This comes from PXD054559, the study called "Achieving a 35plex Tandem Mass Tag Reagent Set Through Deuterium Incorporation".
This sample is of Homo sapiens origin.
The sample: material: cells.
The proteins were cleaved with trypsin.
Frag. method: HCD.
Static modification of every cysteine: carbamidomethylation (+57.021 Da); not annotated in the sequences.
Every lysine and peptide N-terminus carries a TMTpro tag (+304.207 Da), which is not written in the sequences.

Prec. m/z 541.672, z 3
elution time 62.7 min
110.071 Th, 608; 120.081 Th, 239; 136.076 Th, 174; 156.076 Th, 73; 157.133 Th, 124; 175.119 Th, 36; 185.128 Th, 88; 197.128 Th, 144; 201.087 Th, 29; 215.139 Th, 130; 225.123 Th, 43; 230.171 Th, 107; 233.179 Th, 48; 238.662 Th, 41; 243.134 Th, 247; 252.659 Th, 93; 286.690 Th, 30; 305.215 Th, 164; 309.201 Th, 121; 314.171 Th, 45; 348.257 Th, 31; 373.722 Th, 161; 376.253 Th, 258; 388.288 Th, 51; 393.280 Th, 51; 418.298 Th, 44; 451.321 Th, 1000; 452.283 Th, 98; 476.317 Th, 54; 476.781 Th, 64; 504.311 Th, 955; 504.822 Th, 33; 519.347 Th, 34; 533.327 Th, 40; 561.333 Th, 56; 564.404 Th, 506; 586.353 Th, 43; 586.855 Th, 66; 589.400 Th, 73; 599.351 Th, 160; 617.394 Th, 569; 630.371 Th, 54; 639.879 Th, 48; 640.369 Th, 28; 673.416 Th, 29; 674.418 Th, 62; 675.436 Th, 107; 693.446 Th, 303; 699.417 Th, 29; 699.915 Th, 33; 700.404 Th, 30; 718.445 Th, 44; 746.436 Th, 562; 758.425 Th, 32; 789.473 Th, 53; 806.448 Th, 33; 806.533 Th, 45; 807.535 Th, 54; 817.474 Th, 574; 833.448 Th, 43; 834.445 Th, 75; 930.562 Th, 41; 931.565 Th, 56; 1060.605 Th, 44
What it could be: {"AQLEALELK": "confident, 99%"}
Modifications: only the fixed ones
Formula: C61[13C]14H129N13[15N]4O21
Matched intensity: 64%
Backbone bonds with an ion: 8 of 8
Protein's organism: Homo sapiens
Observed mass: 1621.994 Da
Stretches of unproven order: none
Marked peaks:
110.071 Th, 608 = unassigned; 120.081 Th, 239 = unassigned; 136.076 Th, 174 = unassigned; 156.076 Th, 73 = unassigned; 157.133 Th, 124 = int(AL-CO); 175.119 Th, 36 = unassigned; 185.128 Th, 88 = int(AL); 197.128 Th, 144 = unassigned; 201.087 Th, 29 = int(EA); 215.139 Th, 130 = int(LE-CO); 225.123 Th, 43 = int(LE-H2O); 230.171 Th, 107 = unassigned; 233.179 Th, 48 = unassigned; 238.662 Th, 41 = unassigned; 243.134 Th, 247 = int(LE); 252.659 Th, 93 = unassigned; 286.690 Th, 30 = unassigned; 305.215 Th, 164 = intact tag; 309.201 Th, 121 = unassigned; 314.171 Th, 45 = int(LEA); 348.257 Th, 31 = a1; 373.722 Th, 161 = unassigned; 376.253 Th, 258 = b1; 388.288 Th, 51 = unassigned; 393.280 Th, 51 = unassigned; 418.298 Th, 44 = unassigned; 451.321 Th, 1000 = y1; 452.283 Th, 98 = unassigned; 476.317 Th, 54 = a2; 476.781 Th, 64 = unassigned; 504.311 Th, 955 = b2; 504.822 Th, 33 = unassigned; 519.347 Th, 34 = unassigned; 533.327 Th, 40 = unassigned; 561.333 Th, 56 = unassigned; 564.404 Th, 506 = y2; 586.353 Th, 43 = unassigned; 586.855 Th, 66 = unassigned; 589.400 Th, 73 = a3; 599.351 Th, 160 = unassigned; 617.394 Th, 569 = b3; 630.371 Th, 54 = unassigned; 639.879 Th, 48 = unassigned; 640.369 Th, 28 = unassigned; 673.416 Th, 29 = unassigned; 674.418 Th, 62 = unassigned; 675.436 Th, 107 = y3-H2O; 693.446 Th, 303 = y3; 699.417 Th, 29 = unassigned; 699.915 Th, 33 = unassigned; 700.404 Th, 30 = unassigned; 718.445 Th, 44 = a4; 746.436 Th, 562 = b4; 758.425 Th, 32 = unassigned; 789.473 Th, 53 = unassigned; 806.448 Th, 33 = unassigned; 806.533 Th, 45 = y4; 807.535 Th, 54 = unassigned; 817.474 Th, 574 = b5; 833.448 Th, 43 = unassigned; 834.445 Th, 75 = unassigned; 930.562 Th, 41 = b6; 931.565 Th, 56 = unassigned; 1060.605 Th, 44 = unassigned